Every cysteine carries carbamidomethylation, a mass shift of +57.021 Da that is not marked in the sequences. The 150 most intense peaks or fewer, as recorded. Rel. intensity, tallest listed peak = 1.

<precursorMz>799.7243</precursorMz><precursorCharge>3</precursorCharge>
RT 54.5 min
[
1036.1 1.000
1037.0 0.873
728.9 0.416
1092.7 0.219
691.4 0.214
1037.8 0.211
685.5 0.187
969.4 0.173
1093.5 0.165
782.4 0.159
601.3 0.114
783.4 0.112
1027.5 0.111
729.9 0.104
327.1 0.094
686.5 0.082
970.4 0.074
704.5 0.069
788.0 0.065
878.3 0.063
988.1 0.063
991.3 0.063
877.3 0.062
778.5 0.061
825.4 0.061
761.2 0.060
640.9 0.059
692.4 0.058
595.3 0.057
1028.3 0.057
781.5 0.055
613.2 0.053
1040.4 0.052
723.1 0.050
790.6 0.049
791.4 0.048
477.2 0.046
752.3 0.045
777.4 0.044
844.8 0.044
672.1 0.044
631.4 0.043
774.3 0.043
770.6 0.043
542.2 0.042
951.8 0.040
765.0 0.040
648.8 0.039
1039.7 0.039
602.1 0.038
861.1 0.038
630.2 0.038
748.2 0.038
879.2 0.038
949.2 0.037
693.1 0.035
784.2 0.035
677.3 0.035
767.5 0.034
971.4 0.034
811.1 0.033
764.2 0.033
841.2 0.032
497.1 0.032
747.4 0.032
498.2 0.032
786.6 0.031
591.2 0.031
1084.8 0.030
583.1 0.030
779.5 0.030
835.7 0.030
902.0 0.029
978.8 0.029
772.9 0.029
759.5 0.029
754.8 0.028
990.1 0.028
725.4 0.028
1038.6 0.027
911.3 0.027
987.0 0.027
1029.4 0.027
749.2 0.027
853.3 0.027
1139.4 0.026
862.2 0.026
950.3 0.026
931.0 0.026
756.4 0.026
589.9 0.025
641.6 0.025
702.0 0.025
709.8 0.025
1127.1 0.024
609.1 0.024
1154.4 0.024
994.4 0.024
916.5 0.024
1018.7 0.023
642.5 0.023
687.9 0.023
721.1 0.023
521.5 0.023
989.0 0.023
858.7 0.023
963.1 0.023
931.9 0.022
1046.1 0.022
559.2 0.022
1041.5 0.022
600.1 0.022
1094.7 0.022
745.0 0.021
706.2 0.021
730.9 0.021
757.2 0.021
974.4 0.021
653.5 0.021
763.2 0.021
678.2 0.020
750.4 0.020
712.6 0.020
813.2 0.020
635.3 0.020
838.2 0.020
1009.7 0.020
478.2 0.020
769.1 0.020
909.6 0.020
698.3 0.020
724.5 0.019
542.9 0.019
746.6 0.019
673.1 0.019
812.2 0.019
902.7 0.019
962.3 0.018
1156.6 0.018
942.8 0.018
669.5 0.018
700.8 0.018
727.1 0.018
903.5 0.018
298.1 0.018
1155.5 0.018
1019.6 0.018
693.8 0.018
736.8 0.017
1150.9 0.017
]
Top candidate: VNLPNGDMVGHTGDIEATVVACK 0.99
PTMs: only the fixed ones
Theoretical neutral mass: 2396.1464 Da
Precursor error: +1.9 ppm
Matched intensity: 27%
Cleavages seen: 5 of 22
Observed mass: 2396.151 Da
Stretches of unproven order: V1-N2, P4-G6, D7-A17, T18-V19, V20-K23
Peak labels:
ion	m/z
b3+	327.1
y4+	477.2
y4+ M+1	478.2
b6+	595.3
y6+	677.3
y6+ M+1	678.2
y20+++	691.4
y21+++	728.9
a10+	969.4
y20++	1036.1
y21++	1092.7

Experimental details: Cleavage enzyme: trypsin. Fragmentation technique: CID. Fragments were measured at unit resolution, so match them within 0.5 m/z.